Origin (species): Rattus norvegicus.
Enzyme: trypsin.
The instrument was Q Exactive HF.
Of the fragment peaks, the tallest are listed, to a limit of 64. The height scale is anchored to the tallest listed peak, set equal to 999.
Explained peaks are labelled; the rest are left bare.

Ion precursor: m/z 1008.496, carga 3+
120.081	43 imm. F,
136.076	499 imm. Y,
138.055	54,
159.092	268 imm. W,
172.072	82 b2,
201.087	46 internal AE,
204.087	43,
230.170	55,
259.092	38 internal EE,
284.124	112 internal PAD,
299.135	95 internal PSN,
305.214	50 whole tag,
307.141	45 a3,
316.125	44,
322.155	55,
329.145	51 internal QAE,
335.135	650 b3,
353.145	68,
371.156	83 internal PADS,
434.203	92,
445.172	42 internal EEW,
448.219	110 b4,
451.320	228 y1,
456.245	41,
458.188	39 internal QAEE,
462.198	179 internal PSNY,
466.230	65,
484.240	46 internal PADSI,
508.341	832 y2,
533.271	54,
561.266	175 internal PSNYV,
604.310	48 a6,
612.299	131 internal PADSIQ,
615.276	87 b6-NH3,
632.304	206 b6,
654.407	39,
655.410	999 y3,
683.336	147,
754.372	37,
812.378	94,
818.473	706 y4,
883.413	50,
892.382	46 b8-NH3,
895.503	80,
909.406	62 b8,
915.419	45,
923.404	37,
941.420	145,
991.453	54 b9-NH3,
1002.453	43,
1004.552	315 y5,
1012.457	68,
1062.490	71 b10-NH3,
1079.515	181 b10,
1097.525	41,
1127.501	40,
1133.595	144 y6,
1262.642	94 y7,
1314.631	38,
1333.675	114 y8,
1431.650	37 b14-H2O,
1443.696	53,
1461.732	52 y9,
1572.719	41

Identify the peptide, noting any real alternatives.
NGYIPSNYVAPADSIQAEEWYFGK[TMTpro] 99%

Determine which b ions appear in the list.
b2, b3, b4, b6, b8 and b10.

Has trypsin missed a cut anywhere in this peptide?
No site was missed.

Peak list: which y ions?
y1, y2, y3, y4, y5, y6, y7, y8 and y9.